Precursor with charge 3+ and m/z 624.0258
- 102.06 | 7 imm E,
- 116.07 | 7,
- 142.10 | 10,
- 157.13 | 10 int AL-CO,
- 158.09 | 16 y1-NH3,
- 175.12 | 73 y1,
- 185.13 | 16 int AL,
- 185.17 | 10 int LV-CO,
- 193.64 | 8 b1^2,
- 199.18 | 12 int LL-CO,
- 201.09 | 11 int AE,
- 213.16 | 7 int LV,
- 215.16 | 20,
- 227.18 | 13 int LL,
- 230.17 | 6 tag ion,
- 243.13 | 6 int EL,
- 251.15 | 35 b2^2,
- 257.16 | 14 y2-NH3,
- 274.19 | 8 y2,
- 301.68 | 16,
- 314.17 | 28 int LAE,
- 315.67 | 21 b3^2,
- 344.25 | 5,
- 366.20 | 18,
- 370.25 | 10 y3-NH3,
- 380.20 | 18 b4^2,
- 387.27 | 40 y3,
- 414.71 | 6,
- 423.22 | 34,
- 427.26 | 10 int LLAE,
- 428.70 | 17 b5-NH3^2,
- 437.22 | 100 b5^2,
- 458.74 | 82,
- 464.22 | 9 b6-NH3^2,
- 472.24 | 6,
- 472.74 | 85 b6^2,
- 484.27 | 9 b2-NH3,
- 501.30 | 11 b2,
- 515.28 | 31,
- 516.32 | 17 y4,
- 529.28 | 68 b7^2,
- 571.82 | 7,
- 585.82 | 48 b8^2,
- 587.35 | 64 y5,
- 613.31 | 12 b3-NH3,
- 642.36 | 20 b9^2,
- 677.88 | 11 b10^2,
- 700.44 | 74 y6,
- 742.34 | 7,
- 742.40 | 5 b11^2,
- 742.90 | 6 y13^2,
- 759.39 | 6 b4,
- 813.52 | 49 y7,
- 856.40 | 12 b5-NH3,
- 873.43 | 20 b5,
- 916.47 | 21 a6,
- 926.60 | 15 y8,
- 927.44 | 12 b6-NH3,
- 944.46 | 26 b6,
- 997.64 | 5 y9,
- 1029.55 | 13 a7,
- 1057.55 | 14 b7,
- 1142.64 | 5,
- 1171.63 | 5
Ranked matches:
1. (tmt)-RDEENALLLAELVR, probability 99%
Chemical formula: C78[13C]4H141N22[15N]O26 | Calculated mass: 1869.0523 Da | Mass error: +1.8 ppm | Explained intensity: 81% | Bond coverage: 13 of 13 | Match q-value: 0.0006 | Taxon: Mus musculus | Order taken from the database: none

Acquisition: In terms of species, the sample is from Mus musculus. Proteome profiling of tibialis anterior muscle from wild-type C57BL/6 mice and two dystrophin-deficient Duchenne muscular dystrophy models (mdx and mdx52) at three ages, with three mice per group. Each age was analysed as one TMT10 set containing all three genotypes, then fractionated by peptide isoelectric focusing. The sample: strain: C57BL/6 background; material: tibialis anterior muscle; health: mixed: healthy and Duchenne muscular dystrophy models; time: 16 weeks of age; multiplexed genotypes: wild type, mdx, mdx52 (3 mice each); fraction: IEF fraction 39. Proteolytic enzyme: trypsin. Fragmentation was carried out by HCD, with Q Exactive as the instrument.